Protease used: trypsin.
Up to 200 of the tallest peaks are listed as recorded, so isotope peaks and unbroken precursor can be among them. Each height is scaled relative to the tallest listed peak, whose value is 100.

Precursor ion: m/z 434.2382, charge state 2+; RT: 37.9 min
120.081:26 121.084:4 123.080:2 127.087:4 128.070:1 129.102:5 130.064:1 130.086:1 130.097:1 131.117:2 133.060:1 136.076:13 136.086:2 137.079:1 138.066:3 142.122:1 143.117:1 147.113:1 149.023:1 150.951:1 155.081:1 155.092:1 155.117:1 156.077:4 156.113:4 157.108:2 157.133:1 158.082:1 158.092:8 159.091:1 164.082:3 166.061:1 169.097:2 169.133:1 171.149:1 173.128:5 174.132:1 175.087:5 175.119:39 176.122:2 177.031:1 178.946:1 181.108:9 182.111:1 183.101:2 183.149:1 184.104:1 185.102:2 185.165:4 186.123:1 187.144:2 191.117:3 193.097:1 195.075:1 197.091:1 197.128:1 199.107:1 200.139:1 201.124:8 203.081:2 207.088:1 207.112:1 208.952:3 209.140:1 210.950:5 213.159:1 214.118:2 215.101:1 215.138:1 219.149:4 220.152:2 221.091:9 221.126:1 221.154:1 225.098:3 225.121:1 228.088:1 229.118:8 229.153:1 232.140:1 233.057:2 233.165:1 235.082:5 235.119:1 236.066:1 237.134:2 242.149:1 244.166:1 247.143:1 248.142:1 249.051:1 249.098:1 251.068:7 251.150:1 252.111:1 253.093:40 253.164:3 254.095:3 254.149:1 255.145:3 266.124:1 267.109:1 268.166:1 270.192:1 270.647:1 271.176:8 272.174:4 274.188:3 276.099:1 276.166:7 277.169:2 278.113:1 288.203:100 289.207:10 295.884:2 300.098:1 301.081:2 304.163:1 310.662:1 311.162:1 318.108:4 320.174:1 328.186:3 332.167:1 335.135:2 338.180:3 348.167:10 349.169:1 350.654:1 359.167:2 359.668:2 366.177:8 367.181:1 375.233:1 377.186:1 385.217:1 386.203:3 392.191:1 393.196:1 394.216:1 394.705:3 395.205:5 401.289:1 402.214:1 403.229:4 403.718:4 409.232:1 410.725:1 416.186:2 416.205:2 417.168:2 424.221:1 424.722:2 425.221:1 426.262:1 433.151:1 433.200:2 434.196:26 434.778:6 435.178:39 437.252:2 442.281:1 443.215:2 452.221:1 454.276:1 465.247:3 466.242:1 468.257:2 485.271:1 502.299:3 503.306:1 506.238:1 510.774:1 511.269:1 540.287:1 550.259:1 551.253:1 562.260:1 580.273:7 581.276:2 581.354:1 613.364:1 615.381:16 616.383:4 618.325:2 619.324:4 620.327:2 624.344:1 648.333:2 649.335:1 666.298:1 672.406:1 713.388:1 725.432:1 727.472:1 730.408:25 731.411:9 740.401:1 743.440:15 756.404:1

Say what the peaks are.
157.11 y1-H2O | 158.09 y1-NH3 | 175.12 y1 | 176.12 y1 iso1 | 185.17 int. LV-CO | 201.12 int. DL-CO | 213.16 int. LV | 215.10 int. VD | 225.10 a2 | 229.12 int. DL | 235.08 b2-H2O | 253.09 b2 | 254.10 b2 iso1 | 270.19 y2-H2O | 271.18 y2-NH3 | 288.20 y2 | 289.21 y2 iso1 | 328.19 int. DLV | 338.18 a3 | 348.17 b3-H2O | 349.17 b3-H2O iso1 | 366.18 b3 | 367.18 b3 iso1 | 385.22 y3-H2O | 386.20 y3-NH3 | 403.23 y3 | 437.25 a4 | 443.22 int. DLVD | 465.25 b4 | 485.27 y4-NH3 | 502.30 y4 | 503.31 y4 iso1 | 562.26 b5-H2O | 580.27 b5 | 581.28 b5 iso1 | 615.38 y5 | 616.38 y5 iso1 | 713.39 y6-NH3 | 730.41 y6 | 731.41 y6 iso1

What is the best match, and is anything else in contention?
HDLVDLR, 98%

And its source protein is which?
ELMO domain-containing protein (PTSG_02059, F2TZR8, Salpingoeca rosetta), residues 160 to 166.

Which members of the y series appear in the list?
y1, y2, y3, y4, y5 and y6.

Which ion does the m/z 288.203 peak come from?
m/z 288.203 is due to y2, that is, the last 2 residues (LR), charge 1+.